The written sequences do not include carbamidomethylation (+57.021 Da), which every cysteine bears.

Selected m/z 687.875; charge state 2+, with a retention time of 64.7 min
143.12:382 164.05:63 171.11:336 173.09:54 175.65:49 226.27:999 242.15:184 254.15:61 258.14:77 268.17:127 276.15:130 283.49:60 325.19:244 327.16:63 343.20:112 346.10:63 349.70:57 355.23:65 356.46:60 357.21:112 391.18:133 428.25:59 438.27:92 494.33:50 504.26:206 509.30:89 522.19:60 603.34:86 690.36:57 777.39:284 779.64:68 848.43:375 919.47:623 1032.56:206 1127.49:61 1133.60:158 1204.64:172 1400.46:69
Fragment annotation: 143.12 = a2, 171.11 = b2, 173.09 = internal AT, 242.15 = b3, 258.14 = y2-H2O, 276.15 = y2, 325.19 = b4-H2O, 343.20 = b4, 357.21 = internal ATLA, 391.18 = y3, 438.27 = b5-H2O, 504.26 = y4, 509.30 = b6-H2O, 603.34 = y5, 690.36 = y6, 777.39 = y7, 848.43 = y8, 919.47 = y9, 1032.56 = y10, 1133.60 = y11, 1204.64 = y12
Best candidate: AVATLAASSVIDEK
Match confidence: very high, 99%
Mods: none | Chemical formula: C59H103N15O22 | Matched intensity: 67% | Cleavages seen: 11 of 13 | Order taken from the database: A1-V2, E13-K14

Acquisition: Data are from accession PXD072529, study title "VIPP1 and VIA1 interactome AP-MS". Organisms in this study: Synechocystis sp. PCC 6803 and Chlamydomonas reinhardtii. The sample: extract: co-immunoprecipitation eluate, in-gel trypsin digest. Enzyme: trypsin. Fragmented using HCD.